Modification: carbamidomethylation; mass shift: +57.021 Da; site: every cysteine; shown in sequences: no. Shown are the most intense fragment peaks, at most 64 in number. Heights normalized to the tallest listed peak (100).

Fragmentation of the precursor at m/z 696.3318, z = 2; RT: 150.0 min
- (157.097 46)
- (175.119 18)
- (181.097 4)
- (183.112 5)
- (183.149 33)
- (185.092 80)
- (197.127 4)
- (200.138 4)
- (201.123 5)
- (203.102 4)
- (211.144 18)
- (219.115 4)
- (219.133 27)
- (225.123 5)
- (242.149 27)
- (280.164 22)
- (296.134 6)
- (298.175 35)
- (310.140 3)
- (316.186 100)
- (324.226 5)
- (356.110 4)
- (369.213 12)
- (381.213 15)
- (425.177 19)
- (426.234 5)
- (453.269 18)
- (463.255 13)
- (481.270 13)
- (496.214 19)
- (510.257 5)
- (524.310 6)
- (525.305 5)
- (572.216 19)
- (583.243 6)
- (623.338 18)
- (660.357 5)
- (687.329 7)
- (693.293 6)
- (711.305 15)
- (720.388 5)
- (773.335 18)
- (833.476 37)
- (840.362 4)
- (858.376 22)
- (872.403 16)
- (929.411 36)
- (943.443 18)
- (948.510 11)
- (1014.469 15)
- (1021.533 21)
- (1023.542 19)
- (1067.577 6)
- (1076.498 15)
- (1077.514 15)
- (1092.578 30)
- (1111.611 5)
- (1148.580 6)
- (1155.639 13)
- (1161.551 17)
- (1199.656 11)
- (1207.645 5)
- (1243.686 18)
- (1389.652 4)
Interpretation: ASHEASQFAFPSL, probability 0.99
Chemical formula: C63H90N16O20
Calculated mass: 1390.6517 Da
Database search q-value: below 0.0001
Source protein: Malonate-semialdehyde dehydrogenase (bauC, Q9I702)
Protein positions: 485-497
Protein's organism: Pseudomonas aeruginosa
Observed mass: 1390.649 Da
Ions assigned:
- (157.097 46) none
- (175.119 18) none
- (181.097 4) none
- (183.112 5) none
- (183.149 33) none
- (185.092 80) none
- (197.127 4) none
- (200.138 4) none
- (201.123 5) y(2)-H2O
- (203.102 4) none
- (211.144 18) none
- (219.115 4) none
- (219.133 27) y(2)
- (225.123 5) none
- (242.149 27) none
- (280.164 22) none
- (296.134 6) b(3)
- (298.175 35) y(3)-H2O
- (310.140 3) none
- (316.186 100) y(3)
- (324.226 5) none
- (356.110 4) none
- (369.213 12) none
- (381.213 15) none
- (425.177 19) b(4)
- (426.234 5) none
- (453.269 18) none
- (463.255 13) y(4)
- (481.270 13) none
- (496.214 19) b(5)
- (510.257 5) none
- (524.310 6) none
- (525.305 5) none
- (572.216 19) none
- (583.243 6) b(6)
- (623.338 18) none
- (660.357 5) none
- (687.329 7) parent-H2O++
- (693.293 6) b(7)-H2O
- (711.305 15) b(7)
- (720.388 5) none
- (773.335 18) none
- (833.476 37) none
- (840.362 4) b(8)-H2O
- (858.376 22) b(8)
- (872.403 16) none
- (929.411 36) b(9)
- (943.443 18) none
- (948.510 11) none
- (1014.469 15) none
- (1021.533 21) none
- (1023.542 19) none
- (1067.577 6) none
- (1076.498 15) none
- (1077.514 15) none
- (1092.578 30) none
- (1111.611 5) none
- (1148.580 6) none
- (1155.639 13) none
- (1161.551 17) none
- (1199.656 11) none
- (1207.645 5) none
- (1243.686 18) none
- (1389.652 4) none
Probable co-eluting peptide: SPIAGMPILEAYK [z=2] - b(2) 185.092, b(4) 369.213, y(3) 381.213, b(5) 426.234, y(4) 510.257, y(5) 623.338, y(7) 833.476, y(9) 1021.533, y(10) 1092.578

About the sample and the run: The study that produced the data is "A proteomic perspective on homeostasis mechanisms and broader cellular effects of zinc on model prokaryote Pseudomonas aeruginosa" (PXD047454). The analysed material came from Pseudomonas aeruginosa PAO1. Sample details: material: cells; medium: M9 minimal medium; time: 16 h (mid-log phase). enzyme=trypsin. The instrument was Q Exactive.